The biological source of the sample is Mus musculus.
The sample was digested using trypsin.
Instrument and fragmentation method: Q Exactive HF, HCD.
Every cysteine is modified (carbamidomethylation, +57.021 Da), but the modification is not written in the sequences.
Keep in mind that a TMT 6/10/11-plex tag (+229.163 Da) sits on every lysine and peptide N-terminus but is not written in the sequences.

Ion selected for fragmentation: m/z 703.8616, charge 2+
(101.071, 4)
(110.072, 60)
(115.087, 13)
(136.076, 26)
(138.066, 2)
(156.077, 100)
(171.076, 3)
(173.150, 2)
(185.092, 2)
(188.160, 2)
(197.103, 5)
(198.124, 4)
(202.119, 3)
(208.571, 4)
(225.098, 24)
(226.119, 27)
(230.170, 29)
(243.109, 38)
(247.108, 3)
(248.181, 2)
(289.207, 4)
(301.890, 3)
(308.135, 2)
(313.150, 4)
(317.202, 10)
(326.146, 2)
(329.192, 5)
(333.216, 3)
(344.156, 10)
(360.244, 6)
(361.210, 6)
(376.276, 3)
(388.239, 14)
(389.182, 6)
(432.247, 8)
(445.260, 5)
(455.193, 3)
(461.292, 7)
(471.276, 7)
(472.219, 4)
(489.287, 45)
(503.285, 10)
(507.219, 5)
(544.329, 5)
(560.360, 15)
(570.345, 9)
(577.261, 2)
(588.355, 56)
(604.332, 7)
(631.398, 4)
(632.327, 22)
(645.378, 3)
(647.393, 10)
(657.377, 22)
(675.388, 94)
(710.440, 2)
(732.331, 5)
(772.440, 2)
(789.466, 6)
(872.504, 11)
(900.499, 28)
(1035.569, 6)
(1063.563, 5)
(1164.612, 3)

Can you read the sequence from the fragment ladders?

The precursor, m/z 703.8616 with charge state 2+, has neutral mass 1405.709 Da.

The y ladder begins at 19.018 (water plus a proton) and is read from the C-terminus:
y1 156.077: +137.059 = H
y2 243.109: +87.032 = S
y3 344.156: +101.047 = T
y4 507.219: +163.063 = Y
y6 732.331: +225.112 = maybe P + Q; order not shown
Going from the last y ion to the whole peptide (MH+): 674.38 = an open gap

b series, read from the N-terminus, beginning at a proton (1.007):
b1 317.202: +316.195 = S with the terminal +229.16
b2 388.239: +71.037 = A
b3 489.287: +101.048 = T
b4 588.355: +99.068 = V
b5 675.388: +87.033 = S
b6 772.440: +97.052 = P
b7 900.499: +128.059 = Q
b8 1063.563: +163.064 = Y
b9 1164.612: +101.049 = T
Delta (MH+ - H2O - last b): 224.09 = maybe H + S; order not shown

Spectrum assigned to SATVSPQYTSH (calc. 1405.704 Da).

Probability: 99%
Fragment assignments: imm. Q 101.071, imm. H 110.072, imm. Y 136.076, y1-H2O 138.066, y1 156.077, int SP 185.092, int PQ-CO 198.124, y2-H2O 225.098, int PQ 226.119, whole tag 230.170, y2 243.109, a1 289.207, int SPQ 313.150, b1 317.202, y3-H2O 326.146, y3 344.156, a2 360.244, b2 388.239, int PQY 389.182, a3 461.292, b3-H2O 471.276, b3 489.287, y4 507.219, a4 560.360, b4-H2O 570.345, int PQYTS 577.261, b4 588.355, a5 647.393, b5-H2O 657.377, b5 675.388, y6 732.331, b6 772.440, a7 872.504, b7 900.499, a8 1035.569, b8 1063.563, b9 1164.612